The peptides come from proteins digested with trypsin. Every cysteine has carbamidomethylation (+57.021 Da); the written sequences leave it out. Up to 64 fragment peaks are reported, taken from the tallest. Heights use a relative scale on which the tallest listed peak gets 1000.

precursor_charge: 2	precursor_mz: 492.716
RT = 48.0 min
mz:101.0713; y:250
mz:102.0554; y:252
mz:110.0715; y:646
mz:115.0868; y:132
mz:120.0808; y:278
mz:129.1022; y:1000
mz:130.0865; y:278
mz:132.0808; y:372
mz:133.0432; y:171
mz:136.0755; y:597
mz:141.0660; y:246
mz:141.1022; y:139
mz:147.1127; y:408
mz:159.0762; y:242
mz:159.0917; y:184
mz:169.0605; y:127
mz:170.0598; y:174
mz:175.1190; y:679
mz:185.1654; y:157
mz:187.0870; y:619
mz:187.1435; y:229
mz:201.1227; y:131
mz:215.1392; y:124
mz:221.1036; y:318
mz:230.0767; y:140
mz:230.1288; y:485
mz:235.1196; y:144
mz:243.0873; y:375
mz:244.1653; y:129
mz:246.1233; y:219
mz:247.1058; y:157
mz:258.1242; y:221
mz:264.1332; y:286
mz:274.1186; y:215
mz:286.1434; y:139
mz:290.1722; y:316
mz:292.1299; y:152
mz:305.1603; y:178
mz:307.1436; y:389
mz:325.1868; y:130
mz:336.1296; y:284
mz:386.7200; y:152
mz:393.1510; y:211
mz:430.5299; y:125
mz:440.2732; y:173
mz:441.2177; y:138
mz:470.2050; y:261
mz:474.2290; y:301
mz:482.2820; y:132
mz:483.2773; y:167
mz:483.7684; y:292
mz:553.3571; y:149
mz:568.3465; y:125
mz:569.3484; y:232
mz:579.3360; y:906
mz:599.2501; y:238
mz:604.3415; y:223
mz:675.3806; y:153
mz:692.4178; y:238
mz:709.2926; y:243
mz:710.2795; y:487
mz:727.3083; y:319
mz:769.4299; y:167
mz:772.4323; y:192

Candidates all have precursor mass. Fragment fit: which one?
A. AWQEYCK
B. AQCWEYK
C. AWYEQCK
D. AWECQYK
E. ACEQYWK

A, namely AWQEYCK. Number of matched b and y ions: 6 for A, 1 for B, 4 for C, 3 for D and 1 for E.

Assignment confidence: high
Peaks accounted for: y1-H2O 129.1022, imm. Y 136.0755, y5-NH3 710.2795, a2 230.1288, y1 147.1127, y2 307.1436, y5 727.3083, y1-NH3 130.0865, y3 470.2050, imm. E 102.0554, imm. Q 101.0713, y5-H2O 709.2926, y4 599.2501, b2 258.1242, imm. W 159.0917, imm. C(cam) 133.0432